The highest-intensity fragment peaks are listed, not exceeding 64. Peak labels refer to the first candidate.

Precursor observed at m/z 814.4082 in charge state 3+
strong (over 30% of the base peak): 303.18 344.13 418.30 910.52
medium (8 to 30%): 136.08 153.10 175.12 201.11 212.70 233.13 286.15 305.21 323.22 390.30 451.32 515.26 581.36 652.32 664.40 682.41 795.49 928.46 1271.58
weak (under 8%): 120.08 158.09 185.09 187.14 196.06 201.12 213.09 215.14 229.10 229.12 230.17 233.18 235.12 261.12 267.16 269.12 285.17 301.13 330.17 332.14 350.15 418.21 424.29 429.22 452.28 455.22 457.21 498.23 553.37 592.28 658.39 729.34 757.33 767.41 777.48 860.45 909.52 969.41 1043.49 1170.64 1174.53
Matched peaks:
175.12	y1 +R
303.18	y2 +Q
418.21	y3 +D
515.26	y4 +P
652.32	y5 +H
928.46	y7 +LY
1043.49	y8 +D
1174.53	y9 +M
1271.58	y10 +P
418.30	b1 +(+304.21)-I
581.36	b2 +Y
682.41	b3 +T
795.49	b4 +L
910.52	b5 +D
1170.64	b7 +PY
158.09	y1-NH3
285.17	y2-H2O
286.15	y2-NH3
498.23	y4-NH3
664.40	b3-H2O
777.48	b4-H2O
390.30	a1
553.37	a2
185.09	int DP-CO
187.14	int TL-CO
201.11	int PM-CO
201.12	int LD-CO
213.09	int DP
215.14	int TL
229.10	int PM
229.12	int LD
233.13	int PY-CO
235.12	int HP
261.12	int PY
301.13	int YH
330.17	int TLD
344.13	int PMD
350.15	int HPD
457.21	int PMDL
757.33	int PMDLYH
136.08	imm. Y
305.21	tag ion
Putative peptide: (+304.21)-IYTLDPYPMDLYHPDQR
Match probability: 0.99
Modified residues: a TMTpro tag on the N-terminus
Intensity explained: 83%
Bonds covered: 14 of 16
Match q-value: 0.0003
Source protein: Sprouty-related, EVH1 domain-containing protein 2 (Spred2, Q3C2P8)
Residues: 177-193
Measured neutral mass: 2440.203 Da
Stretches of unproven order: P6-Y7, L11-Y12

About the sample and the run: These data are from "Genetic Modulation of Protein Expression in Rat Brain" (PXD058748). The sample comes from Rattus norvegicus. Experimental condition: material: whole brain. The peptides result from digestion with trypsin. Fragment spectra were generated by HCD and measured on Orbitrap Fusion.